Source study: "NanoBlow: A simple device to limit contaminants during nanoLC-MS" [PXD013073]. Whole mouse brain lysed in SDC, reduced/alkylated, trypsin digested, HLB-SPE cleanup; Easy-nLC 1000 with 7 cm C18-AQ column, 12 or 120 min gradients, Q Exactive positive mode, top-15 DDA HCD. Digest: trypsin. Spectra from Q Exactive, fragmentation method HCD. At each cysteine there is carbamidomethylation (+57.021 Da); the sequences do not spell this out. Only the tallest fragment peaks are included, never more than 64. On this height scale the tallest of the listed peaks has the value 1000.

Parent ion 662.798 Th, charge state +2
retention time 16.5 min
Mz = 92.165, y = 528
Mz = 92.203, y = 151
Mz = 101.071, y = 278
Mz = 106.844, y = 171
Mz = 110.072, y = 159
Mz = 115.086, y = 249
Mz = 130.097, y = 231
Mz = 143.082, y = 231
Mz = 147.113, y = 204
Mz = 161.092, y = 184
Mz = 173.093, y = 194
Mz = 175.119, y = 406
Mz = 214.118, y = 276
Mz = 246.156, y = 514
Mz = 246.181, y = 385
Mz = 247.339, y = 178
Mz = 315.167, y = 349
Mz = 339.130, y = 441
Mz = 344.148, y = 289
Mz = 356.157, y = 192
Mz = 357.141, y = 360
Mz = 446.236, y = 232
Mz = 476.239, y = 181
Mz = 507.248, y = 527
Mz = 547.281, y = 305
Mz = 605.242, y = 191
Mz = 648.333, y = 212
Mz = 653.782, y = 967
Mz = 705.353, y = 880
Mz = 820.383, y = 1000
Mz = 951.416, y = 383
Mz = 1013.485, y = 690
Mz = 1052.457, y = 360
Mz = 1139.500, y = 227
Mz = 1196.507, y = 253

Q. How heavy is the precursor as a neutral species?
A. Neutral mass = 2 × (m/z − 1.00728) = 1323.581 Da.

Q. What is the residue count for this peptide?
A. It contains 13 residues.

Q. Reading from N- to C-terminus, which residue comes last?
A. It is arginine (R).

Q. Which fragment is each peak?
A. 175.12 y1 +R, 246.16 y2 +A, 446.24 y4 +AE, 547.28 y5 +T, 648.33 y6 +T, 705.35 y7 +G, 820.38 y8 +D, 951.42 y9 +M, 1052.46 y10 +T, 1139.50 y11 +S, 1196.51 y12 +G, 356.16 b4-18, 357.14 b4-17, 101.07 a1, 653.78 p-18^2+, 173.09 int. TA

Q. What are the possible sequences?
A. QGSTMDGTTAEAR
Estimated confidence: 99%

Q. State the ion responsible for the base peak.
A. m/z 820.383 is assigned as y8, that is, the last 8 residues (DGTTAEAR), charge 1+.